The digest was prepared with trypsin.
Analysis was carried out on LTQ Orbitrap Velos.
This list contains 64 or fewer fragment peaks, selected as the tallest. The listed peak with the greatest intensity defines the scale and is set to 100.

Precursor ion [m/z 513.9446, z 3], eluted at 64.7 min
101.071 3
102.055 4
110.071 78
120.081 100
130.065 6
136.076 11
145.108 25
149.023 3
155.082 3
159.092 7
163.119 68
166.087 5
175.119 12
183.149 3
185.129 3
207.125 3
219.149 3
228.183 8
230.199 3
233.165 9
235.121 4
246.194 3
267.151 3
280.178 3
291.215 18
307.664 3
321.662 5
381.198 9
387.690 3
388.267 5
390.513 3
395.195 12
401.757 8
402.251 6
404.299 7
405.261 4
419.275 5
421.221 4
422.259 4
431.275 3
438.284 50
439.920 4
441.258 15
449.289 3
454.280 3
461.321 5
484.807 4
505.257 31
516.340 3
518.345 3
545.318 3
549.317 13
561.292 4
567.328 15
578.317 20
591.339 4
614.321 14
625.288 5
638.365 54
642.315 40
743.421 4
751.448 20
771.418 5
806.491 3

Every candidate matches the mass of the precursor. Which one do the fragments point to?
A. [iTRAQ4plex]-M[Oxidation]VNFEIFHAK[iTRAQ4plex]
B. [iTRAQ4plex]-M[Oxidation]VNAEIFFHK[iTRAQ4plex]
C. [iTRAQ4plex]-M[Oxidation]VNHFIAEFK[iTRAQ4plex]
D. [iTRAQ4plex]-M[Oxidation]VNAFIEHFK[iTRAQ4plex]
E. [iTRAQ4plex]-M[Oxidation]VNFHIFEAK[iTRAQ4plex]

Answer: C

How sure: 0.99
Peaks accounted for:
  102.055 imm. E
  110.071 imm. H
  120.081 imm. F
  185.129 internal IA
  291.215 y_1+
  321.662 b_4++
  395.195 b_5++
  438.284 y_2+
  441.258 b_3-CH4SO+
  505.257 b_3+
  549.317 y_3-H2O+
  567.328 y_3+
  578.317 b_4-CH4SO+
  614.321 a_4+
  625.288 b_4-NH3+
  638.365 y_4+
  642.315 b_4+
  751.448 y_5+